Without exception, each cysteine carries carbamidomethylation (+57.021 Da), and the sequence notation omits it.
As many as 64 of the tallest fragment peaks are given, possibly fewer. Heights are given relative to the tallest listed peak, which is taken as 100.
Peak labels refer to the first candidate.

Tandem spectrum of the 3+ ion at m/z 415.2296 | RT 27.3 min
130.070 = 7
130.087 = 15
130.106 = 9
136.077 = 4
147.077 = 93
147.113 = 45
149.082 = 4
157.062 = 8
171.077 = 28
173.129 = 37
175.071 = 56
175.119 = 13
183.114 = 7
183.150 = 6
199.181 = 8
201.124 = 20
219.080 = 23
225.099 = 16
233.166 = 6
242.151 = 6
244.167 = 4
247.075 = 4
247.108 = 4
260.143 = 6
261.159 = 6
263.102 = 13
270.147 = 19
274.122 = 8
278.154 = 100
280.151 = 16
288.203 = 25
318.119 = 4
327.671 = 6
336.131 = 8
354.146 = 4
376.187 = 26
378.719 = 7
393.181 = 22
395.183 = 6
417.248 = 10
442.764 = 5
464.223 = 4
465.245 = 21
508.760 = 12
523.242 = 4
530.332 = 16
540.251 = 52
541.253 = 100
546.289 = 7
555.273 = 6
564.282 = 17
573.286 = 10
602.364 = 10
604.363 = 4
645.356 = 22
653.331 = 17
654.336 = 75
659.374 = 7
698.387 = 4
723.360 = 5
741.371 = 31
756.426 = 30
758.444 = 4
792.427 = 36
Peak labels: 175.12: y1 | 288.20: y2 | 417.25: y3 | 546.29: y4 | 659.37: y5 | 756.43: y6 | 378.72: y6++ | 442.76: y7++ | 247.08: b2 | 698.39: b6 | 219.08: a2
Best hit: DMIKPIEEIR
Confidence: 90%
Mods: none | Error: +2.2 ppm | Matched intensity: 11% | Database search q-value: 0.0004 | Measured neutral mass: 1242.667 Da | Order not shown by the fragments: D1-M2

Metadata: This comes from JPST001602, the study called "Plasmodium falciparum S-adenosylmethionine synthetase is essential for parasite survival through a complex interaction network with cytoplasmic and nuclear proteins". The sample: organism: Plasmodium falciparum; strain: NF54; extract: streptavidin pull-down of biotinylated proteins; method: nanoLC-MS/MS Orbitrap Exploris 480 DDA positive mode. The proteins had been digested by trypsin. The peptide ions were fragmented by HCD.